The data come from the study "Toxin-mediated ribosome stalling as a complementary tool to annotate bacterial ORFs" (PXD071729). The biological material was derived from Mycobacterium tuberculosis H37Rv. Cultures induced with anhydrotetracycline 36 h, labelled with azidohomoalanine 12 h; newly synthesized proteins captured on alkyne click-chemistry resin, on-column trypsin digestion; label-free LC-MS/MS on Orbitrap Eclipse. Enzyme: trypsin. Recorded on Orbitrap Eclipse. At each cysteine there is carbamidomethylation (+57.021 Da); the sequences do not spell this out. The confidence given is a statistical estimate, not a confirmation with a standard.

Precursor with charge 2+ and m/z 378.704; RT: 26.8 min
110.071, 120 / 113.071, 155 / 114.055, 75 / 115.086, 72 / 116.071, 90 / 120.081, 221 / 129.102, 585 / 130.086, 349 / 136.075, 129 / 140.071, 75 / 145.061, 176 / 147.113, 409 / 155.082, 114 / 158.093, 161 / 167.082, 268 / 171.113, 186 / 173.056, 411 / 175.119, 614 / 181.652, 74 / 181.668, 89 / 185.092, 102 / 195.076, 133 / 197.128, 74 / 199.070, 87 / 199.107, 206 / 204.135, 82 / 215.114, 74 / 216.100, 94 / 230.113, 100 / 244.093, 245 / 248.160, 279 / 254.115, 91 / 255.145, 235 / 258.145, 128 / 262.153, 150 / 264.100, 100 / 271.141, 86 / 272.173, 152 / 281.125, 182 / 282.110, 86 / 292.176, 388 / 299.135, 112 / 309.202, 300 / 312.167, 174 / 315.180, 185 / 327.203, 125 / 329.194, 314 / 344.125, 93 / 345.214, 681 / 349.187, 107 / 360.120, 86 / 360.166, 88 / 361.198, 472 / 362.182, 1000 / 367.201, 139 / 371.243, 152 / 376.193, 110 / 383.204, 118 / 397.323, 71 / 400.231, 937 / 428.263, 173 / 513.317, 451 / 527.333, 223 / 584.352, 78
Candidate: DGAIAGPR [0.99]
Modifications: none
Elemental formula: C31H53N11O11
Calculated monoisotopic mass: 755.3926 Da
Matched intensity: 31%
Protein's organism: Mycobacterium tuberculosis
Residues whose order the peaks leave open: D1-G2
Assignments:
| m/z | ion |
|---|---|
| 400.231 | y4 |
| 175.119 | y1 |
| 513.317 | y5 |
| 173.056 | b2 |
| 329.194 | y3 |
| 244.093 | b3 |
| 255.145 | y2-NH3 |
| 145.061 | a2 |
| 312.167 | y3-NH3 |
| 158.093 | y1-NH3 |
| 272.173 | y2 |
| 383.204 | y4-NH3 |
| 216.100 | a3 |
| 584.352 | y6 |